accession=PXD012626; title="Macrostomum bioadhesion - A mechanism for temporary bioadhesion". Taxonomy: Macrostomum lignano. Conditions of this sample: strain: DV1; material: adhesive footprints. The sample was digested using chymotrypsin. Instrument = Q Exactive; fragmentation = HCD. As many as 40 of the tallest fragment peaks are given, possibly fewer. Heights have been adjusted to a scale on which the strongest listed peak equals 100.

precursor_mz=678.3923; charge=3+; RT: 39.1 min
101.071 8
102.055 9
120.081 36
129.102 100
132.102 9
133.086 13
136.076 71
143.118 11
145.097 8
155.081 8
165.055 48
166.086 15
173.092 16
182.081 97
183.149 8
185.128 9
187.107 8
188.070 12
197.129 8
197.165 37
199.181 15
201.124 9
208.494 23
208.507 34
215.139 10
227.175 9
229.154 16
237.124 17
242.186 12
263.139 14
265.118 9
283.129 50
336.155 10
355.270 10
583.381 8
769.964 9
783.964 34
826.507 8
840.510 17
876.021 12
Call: KILLDVKTRLEQEIATY
Posterior probability: 90%
Modifications: none
Backbone bonds with an ion: 7 of 16
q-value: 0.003
Annotation:
* 101.071 = imm(Q)
* 102.055 = imm(E)
* 136.076 = imm(Y)
* 182.081 = y1+
* 242.186 = b2+
* 265.118 = y2-H2O+
* 283.129 = y2+
* 336.155 = y3-H2O+
* 355.270 = b3+
* 583.381 = b5+
* 783.964 = b13++
* 840.510 = b14++
* 876.021 = b15++